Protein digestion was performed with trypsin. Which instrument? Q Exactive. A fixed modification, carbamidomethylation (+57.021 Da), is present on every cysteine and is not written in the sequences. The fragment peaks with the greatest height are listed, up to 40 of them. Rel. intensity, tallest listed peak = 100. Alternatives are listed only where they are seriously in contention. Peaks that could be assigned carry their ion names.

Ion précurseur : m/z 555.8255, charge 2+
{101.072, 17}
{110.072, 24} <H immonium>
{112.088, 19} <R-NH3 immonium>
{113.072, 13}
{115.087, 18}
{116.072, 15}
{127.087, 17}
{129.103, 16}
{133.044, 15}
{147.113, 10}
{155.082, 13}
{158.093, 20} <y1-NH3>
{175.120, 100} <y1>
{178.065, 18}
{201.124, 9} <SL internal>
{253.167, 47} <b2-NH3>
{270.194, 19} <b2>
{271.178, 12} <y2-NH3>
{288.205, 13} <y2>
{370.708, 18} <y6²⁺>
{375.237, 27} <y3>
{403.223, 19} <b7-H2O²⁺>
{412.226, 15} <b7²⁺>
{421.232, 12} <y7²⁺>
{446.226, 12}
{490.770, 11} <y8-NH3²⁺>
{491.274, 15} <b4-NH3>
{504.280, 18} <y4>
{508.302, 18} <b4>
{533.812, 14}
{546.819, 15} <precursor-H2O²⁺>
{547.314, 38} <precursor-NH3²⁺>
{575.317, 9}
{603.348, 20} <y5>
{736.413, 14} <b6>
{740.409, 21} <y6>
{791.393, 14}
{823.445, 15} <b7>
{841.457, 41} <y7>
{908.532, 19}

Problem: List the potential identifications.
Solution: LRTHVESLR (99%)

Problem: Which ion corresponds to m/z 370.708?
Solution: Ion: y6²⁺. m/z: 370.708. Corresponds to the last 6 residues (HVESLR), charge 2+.

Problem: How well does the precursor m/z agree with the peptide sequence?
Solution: Using the theoretical m/z of 555.8225, one obtains an error of +5.3 ppm.

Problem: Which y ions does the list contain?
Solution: y1, y2, y3, y4, y5, y6 and y7.